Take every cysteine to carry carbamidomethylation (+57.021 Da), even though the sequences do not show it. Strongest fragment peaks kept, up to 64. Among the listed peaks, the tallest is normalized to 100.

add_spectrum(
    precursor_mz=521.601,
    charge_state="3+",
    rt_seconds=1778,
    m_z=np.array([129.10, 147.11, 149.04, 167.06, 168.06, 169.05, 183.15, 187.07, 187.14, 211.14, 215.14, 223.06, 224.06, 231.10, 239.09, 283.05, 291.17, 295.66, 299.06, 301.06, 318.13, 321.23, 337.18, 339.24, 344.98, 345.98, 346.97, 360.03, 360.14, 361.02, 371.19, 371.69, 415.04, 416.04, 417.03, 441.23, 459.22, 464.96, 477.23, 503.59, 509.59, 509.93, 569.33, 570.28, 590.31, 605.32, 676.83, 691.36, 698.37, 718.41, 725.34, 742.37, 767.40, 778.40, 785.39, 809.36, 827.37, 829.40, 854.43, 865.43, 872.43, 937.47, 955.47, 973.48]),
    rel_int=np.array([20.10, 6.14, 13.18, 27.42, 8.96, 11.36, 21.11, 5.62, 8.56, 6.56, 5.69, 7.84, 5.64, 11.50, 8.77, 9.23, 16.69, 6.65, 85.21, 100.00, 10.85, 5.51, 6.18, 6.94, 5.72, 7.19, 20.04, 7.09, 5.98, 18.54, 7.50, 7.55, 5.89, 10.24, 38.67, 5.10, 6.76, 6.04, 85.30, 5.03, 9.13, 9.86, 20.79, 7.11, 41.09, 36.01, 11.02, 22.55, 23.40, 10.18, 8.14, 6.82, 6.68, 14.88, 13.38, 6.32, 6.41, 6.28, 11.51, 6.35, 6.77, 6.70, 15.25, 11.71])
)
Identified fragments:
ion	m/z
y1-H2O	129.10
y1	147.11
y3	291.17
y6^2	295.66
b3-H2O	321.23
y7-H2O^2	337.18
b3	339.24
internal TEE	360.14
y5-H2O	459.22
y5	477.23
b5	569.33
internal PITEE	570.28
y6	590.31
y7	691.36
b6	698.37
b7-H2O	767.40
y8	778.40
b7	785.39
b8-H2O	854.43
y9	865.43
b8	872.43
b9-H2O	955.47
b9	973.48
Peptide: KPITEESSTLGEGSK
Match probability: 99%
Molecular formula: C65H111N17O27 | Theoretical neutral mass: 1561.7835 Da | Intensity explained: 38% | From protein: Neural cell adhesion molecule L1-like protein (CHL1, O00533) | Position in protein: 1003-1017 | Observed mass: 1561.781 Da | Residues whose order the peaks leave open: K1-I3, T4-E5, G11-E12, G13-S14

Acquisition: Sample source (organism): Homo sapiens. The fragments were produced by HCD.